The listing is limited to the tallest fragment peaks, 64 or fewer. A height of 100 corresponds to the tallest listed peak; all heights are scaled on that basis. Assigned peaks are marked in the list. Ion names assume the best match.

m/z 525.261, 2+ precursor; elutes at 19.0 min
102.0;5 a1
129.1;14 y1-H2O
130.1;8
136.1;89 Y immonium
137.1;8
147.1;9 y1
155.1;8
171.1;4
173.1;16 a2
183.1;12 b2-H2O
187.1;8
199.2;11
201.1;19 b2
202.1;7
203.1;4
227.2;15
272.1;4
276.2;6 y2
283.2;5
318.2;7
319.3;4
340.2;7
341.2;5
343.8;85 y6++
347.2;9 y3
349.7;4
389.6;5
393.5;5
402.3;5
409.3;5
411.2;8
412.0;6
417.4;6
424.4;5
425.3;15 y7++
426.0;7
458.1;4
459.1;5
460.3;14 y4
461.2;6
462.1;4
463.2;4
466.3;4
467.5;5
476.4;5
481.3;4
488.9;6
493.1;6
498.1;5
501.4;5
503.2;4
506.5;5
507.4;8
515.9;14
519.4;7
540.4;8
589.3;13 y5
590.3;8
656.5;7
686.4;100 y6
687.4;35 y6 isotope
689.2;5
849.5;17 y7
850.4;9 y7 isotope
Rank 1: EAYPELAEK
Confidence in the match: firm, 98%
Modified residues: none | Molecular formula: C47H72N10O17 | Calculated mass: 1048.5077 Da | Cleavages seen: 7 of 8 | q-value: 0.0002 | Stretches of unproven order: E1-A2

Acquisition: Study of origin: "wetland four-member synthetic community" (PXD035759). Sample details: organism: Ruminiclostridium cellulolyticum + Desulfovibrio vulgaris + Methanospirillum hungatei + Methanosaeta concilii; strain: H10 + Hildenborough + JF-1 + GP6; material: cells (quad-culture cell pellet); medium: modified VM medium with 10 g/L cellulose. Protease used: trypsin. Note that the data were acquired on LTQ Orbitrap Elite with HCD fragmentation. Fragment tolerance: 0.5 m/z.